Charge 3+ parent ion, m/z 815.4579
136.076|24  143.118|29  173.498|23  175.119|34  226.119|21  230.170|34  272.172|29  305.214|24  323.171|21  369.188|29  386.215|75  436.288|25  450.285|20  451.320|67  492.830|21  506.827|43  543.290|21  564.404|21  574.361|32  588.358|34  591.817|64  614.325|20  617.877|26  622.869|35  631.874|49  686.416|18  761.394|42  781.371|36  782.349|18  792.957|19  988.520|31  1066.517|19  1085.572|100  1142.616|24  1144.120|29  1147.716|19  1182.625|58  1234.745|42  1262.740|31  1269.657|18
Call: [TMTpro]-LREPVLYSPPGAVFVEPNR, high, 99%
Modified residues: a TMTpro tag on the N-terminus; Calculated mass: 2443.3548 Da; Backbone bonds with an ion: 11 of 18; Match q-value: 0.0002; Neutral mass: 2443.352 Da; Order not shown by the fragments: L1-V5, G11-A12, V15-E16, P17-N18
Ions assigned:
136.076|24 [imm Y]  143.118|29 [?]  173.498|23 [?]  175.119|34 [y1]  226.119|21 [internal-PGA]  230.170|34 [?]  272.172|29 [?]  305.214|24 [intact tag]  323.171|21 [internal-PPGA]  369.188|29 [y3-NH3]  386.215|75 [y3]  436.288|25 [?]  450.285|20 [b5^2]  451.320|67 [?]  492.830|21 [?]  506.827|43 [b6^2]  543.290|21 [y10^2]  564.404|21 [?]  574.361|32 [?]  588.358|34 [b7^2]  591.817|64 [y11^2]  614.325|20 [y5]  617.877|26 [?]  622.869|35 [b8-H2O^2]  631.874|49 [b8^2]  686.416|18 [b3-NH3]  761.394|42 [y6]  781.371|36 [?]  782.349|18 [?]  792.957|19 [b12^2]  988.520|31 [y9]  1066.517|19 [?]  1085.572|100 [y10]  1142.616|24 [?]  1144.120|29 [?]  1147.716|19 [?]  1182.625|58 [y11]  1234.745|42 [a8]  1262.740|31 [b8]  1269.657|18 [y12]

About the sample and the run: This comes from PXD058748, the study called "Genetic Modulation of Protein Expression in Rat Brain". Origin (species): Rattus norvegicus. Recorded for this sample: material: whole brain. The digestion used trypsin. The fragmentation method was HCD, and the measurements were made on Orbitrap Fusion.